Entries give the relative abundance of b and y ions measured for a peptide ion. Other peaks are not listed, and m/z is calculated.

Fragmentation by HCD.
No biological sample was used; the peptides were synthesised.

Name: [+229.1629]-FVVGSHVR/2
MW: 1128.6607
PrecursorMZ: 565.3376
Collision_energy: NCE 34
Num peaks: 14
175.1190 100 y1
274.1874 10 y2
377.2386 44 b1
428.7476 61 b6^2+
476.3070 27 b2
478.2818 20 b7^2+
555.2997 22 y5
575.3754 15 b3
632.3969 8 b4
654.3682 41 y6
719.4290 37 b5
753.4366 47 y7
856.4879 33 b6
955.5563 25 b7

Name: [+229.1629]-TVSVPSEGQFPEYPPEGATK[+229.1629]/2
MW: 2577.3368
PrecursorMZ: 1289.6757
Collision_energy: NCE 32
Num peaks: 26
331.2179 10 b1
376.2757 10 y1
430.2863 15 b2
477.3234 10 y2
517.3184 40 b3
548.3605 3 y3
605.3820 16 y4
616.3867 71 b4
713.4395 1 b5
734.4246 1 y5
800.4716 4 b6
831.4774 10 y6
928.5301 100 y7
929.5141 31 b7
981.9860 5 y16^2+
986.5356 4 b8
1091.5934 11 y8
1114.5941 13 b9
1220.6360 1 y9
1261.6626 16 b10
1317.6888 24 y10
1464.7572 4 y11
1487.7579 4 b12
1649.8373 2 y13
1650.8213 7 b13
1962.9646 2 y16

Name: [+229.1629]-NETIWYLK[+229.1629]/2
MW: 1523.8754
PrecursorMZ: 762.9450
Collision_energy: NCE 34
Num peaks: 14
344.2131 33 b1
376.2757 83 y1
473.2557 53 b2
489.3598 56 y2
574.3034 72 b3
652.4232 68 y3
687.3875 100 b4
838.5024 85 y4
873.4668 57 b5
951.5865 25 y5
1036.5302 41 b6
1052.6342 33 y6
1149.6141 26 b7
1181.6768 10 y7

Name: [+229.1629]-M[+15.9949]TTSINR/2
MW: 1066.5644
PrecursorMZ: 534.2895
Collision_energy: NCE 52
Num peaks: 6
175.1190 100 y1
289.1619 10 y2
402.2459 10 y3
489.2780 36 y4
590.3256 86 y5
691.3734 17 y6

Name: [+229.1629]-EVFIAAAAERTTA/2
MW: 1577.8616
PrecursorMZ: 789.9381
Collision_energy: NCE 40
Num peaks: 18
191.1026 7 y2
359.2128 100 b1
431.2249 5 y9^2+
448.2514 23 y4
458.2812 58 b2
605.3496 60 b3
644.3666 6 b10^2+
648.3311 6 y6
718.4337 36 b4
789.4708 33 b5
860.5079 22 b6
861.4424 18 y9
931.5450 13 b7
974.5266 9 y10
1002.5822 5 b8
1121.5950 14 y11
1131.6248 4 b9
1220.6633 12 y12

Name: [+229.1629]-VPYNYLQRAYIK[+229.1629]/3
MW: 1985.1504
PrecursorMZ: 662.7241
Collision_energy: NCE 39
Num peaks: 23
329.2386 80 b1
376.2757 40 y1
426.2914 2 b2
440.2843 3 y5^2+
489.3598 17 y2
504.3136 2 y6^2+
560.8557 3 y7^2+
589.3547 8 b3
632.3560 5 b8^2+
642.3873 4 y8^2+
652.4232 15 y3
667.8746 2 b9^2+
699.4088 5 y9^2+
703.3976 20 b4
723.4603 18 y4
749.4062 3 b10^2+
780.9404 5 y10^2+
805.9482 2 b11^2+
829.4668 100 y11^2+
866.4610 11 b5
979.5450 4 b6
1007.6199 1 y6
1107.6036 1 b7

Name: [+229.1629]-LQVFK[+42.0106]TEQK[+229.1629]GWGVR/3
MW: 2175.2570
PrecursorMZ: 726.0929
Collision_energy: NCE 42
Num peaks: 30
175.1190 96 y1
274.1874 5 y2
331.2088 19 y3
343.2543 80 b1
466.2874 4 y6^2+
471.3128 100 b2
517.2881 10 y4
530.3167 15 y7^2+
570.3813 54 b3
574.3096 29 y5
594.8380 4 y8^2+
623.3557 7 b8^2+
645.3618 4 y9^2+
717.4497 28 b4
730.4146 9 y10^2+
801.9846 5 b9^2+
803.9488 9 y11^2+
830.4954 10 b10^2+
853.4830 7 y12^2+
887.5552 21 b5
917.5123 13 y13^2+
931.5675 9 y6
952.0457 5 b12^2+
1059.6261 6 y7
1117.6455 7 b7
1188.6687 5 y8
1245.7041 5 b8
1289.7163 11 y9
1459.8219 5 y10
1606.8903 6 y11

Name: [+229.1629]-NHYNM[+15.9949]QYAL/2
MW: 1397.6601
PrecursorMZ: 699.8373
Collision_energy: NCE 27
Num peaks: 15
203.1390 3 y2
344.2131 1 b1
366.2024 3 y3
379.6928 3 b4^2+
453.2105 15 b5^2+
481.2720 6 b2
494.2609 2 y4
517.2398 83 b6^2+
598.7714 100 b7^2+
634.2900 74 b8^2+
641.2963 1 y5
644.3354 8 b3
758.3783 7 b4
905.4137 7 b5
1033.4723 5 b6

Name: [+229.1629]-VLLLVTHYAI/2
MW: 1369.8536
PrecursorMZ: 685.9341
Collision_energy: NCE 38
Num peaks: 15
132.1019 2 y1
203.1390 4 y2
329.2386 17 b1
366.2024 3 y3
442.3227 22 b2
503.2613 8 y4
503.3365 43 b7^2+
555.4067 59 b3
584.8682 14 b8^2+
604.3090 2 y5
620.3868 9 b9^2+
668.4908 89 b4
767.5592 69 b5
868.6069 100 b6
1005.6658 1 b7

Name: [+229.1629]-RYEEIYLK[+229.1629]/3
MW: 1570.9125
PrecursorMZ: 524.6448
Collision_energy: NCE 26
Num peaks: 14
326.7152 11 y3^2+
339.6923 43 b3^2+
376.2757 72 y1
404.2136 100 b4^2+
460.7556 50 b5^2+
489.3598 92 y2
542.2872 77 b6^2+
598.8293 26 b7^2+
652.4232 69 y3
765.5072 30 y4
807.4199 14 b4
894.5498 18 y5
920.5039 14 b5
1083.5673 8 b6

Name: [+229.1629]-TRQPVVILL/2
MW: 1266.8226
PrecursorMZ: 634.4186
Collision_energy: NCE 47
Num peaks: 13
132.1019 9 y1
245.1860 12 y2
331.2179 6 b1
356.7188 29 b4^2+
406.2530 100 b5^2+
455.7872 44 b6^2+
469.3133 3 y8^2+
487.3190 28 b2
512.3292 14 b7^2+
615.3776 9 b3
712.4304 6 b4
811.4988 31 b5
910.5671 23 b6

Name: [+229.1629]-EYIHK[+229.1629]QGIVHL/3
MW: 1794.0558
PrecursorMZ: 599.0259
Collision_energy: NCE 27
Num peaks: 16
269.1608 74 y2
359.2128 3 b1
368.2292 17 y3
512.3292 5 y7^2+
522.2761 2 b2
538.3348 3 y5
565.3422 15 b5^2+
580.8587 5 y8^2+
629.3714 11 b6^2+
635.3602 3 b3
657.8821 11 b7^2+
666.3933 3 y6
714.4242 47 b8^2+
763.9584 100 b9^2+
772.4191 2 b4
832.4879 3 b10^2+

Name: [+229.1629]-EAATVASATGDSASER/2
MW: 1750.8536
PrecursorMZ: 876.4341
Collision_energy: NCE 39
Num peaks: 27
175.1190 43 y1
304.1616 4 y2
359.2128 58 b1
391.1936 4 y3
430.2499 45 b2
462.2307 6 y4
501.2870 39 b3
549.2627 100 y5
602.3347 42 b4
664.2897 2 y6
701.4031 27 b5
721.3111 5 y7
772.4402 20 b6
822.3588 5 y8
859.4723 11 b7
893.3959 6 y9
930.5094 5 b8
980.4279 10 y10
1031.5570 3 b9
1051.4651 16 y11
1150.5334 8 y12
1203.6055 8 b11
1251.5812 8 y13
1290.6375 1 b12
1322.6183 7 y14
1393.6554 9 y15
1577.7493 1 b15